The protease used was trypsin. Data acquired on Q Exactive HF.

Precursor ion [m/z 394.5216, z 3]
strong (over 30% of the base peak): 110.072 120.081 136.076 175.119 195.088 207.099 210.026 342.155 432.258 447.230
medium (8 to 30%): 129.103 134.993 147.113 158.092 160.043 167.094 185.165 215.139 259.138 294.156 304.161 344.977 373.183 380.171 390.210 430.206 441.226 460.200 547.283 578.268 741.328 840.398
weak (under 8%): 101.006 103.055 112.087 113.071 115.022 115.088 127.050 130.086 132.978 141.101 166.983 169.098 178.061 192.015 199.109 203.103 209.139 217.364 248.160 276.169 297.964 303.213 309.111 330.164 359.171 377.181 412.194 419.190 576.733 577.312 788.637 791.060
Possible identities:
  FGHVYMGNTR 99%
PTMs: none | Molecular formula: C52H76N16O14S | Calculated mass: 1180.5448 Da | Mass error: -1.5 ppm | Matched intensity: 61% | Cleavages seen: 7 of 9
Explained peaks: {"110.072": "Imm-H", "112.087": "Imm-R-17", "120.081": "Imm-F", "136.076": "Imm-Y", "158.092": "y(1)-17", "167.094": "int(GH-28)", "175.119": "y(1)", "195.088": "int(GH)", "259.138": "y(2)-17", "276.169": "y(2)", "294.156": "int(GHV)", "342.155": "b(3)", "373.183": "y(3)-17", "390.210": "y(3)", "412.194": "y(7)-17(2+)", "430.206": "y(4)-17", "441.226": "b(4)", "447.230": "y(4)", "578.268": "y(5)", "741.328": "y(6)", "840.398": "y(7)"}